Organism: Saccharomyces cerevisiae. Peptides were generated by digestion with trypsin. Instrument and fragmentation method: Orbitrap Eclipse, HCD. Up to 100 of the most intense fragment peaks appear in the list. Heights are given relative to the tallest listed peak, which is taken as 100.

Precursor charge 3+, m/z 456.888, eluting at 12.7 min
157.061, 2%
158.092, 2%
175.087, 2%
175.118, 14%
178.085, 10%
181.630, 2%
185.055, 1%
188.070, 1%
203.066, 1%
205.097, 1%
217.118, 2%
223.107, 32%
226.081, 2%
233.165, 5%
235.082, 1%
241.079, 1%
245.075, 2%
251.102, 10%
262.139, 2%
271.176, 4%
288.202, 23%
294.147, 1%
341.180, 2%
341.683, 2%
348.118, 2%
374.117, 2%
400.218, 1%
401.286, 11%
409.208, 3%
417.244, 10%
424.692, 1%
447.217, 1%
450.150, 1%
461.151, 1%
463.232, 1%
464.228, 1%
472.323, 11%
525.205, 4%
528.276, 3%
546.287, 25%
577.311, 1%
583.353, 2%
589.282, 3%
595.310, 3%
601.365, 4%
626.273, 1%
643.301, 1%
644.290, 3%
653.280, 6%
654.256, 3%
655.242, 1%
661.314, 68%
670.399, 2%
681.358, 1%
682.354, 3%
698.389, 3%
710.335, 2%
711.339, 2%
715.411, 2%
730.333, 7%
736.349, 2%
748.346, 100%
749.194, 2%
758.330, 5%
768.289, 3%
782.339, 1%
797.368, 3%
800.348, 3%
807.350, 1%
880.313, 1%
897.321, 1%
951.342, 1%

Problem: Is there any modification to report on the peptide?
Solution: None.

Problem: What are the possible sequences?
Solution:
1. NHSGEENEALLR (high)

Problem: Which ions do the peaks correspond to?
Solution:
m/z 175.118: y1
m/z 288.202: y2
m/z 401.286: y3
m/z 472.323: y4
m/z 601.365: y5
m/z 715.411: y6
m/z 525.205: b5
m/z 768.289: b7
m/z 158.092: y1-NH3
m/z 271.176: y2-NH3
m/z 583.353: y5-H2O
m/z 235.082: b2-NH3
m/z 880.313: b8-NH3
m/z 951.342: b9-NH3

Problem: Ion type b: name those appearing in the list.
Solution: b5 and b7.